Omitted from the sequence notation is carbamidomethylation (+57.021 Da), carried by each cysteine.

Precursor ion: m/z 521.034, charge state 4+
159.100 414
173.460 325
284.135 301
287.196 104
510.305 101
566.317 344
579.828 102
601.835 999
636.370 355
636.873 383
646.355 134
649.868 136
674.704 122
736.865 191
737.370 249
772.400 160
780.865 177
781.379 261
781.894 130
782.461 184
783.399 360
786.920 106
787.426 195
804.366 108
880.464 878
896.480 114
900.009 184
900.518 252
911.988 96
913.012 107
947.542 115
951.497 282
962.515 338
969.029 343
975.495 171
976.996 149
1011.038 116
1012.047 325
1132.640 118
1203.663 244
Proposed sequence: EHLLSPPRSPALPPDPTTR
Assignment confidence: fairly high, 90%
Mods: none
Elemental formula: C92H149N27O28
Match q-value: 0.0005
Protein match: Protein shisa-7 (Shisa7, Q8C3Q5)
Location: 447-465
Species: Mus musculus
Observed mass: 2080.107 Da
Stretches of unproven order: E1-H2, S5-P7, S9-P10, L12-T17
Peak annotations: 159.100 z1, 284.135 c2, 510.305 c4, 566.317 c10^2, 601.835 c11^2, 646.355 z12^2, 783.399 y7, 786.920 z15^2, 787.426 z15^2 iso1, 880.464 z8, 896.480 y8, 900.009 z17^2, 900.518 z17^2 iso1, 911.988 c17^2, 947.542 c8, 951.497 z9, 962.515 c18^2

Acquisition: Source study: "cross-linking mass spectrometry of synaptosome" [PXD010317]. Source species: Mus musculus. Sample details: run type: fraction series; strain: C57BL/6; material: hippocampus; extract: synaptosome fraction; treatment: DSSO cross-linking; fraction: SCX fraction 17. Proteins were proteolysed with trypsin. The measurements used LTQ Orbitrap Elite as the mass spectrometer and ETD for fragmentation.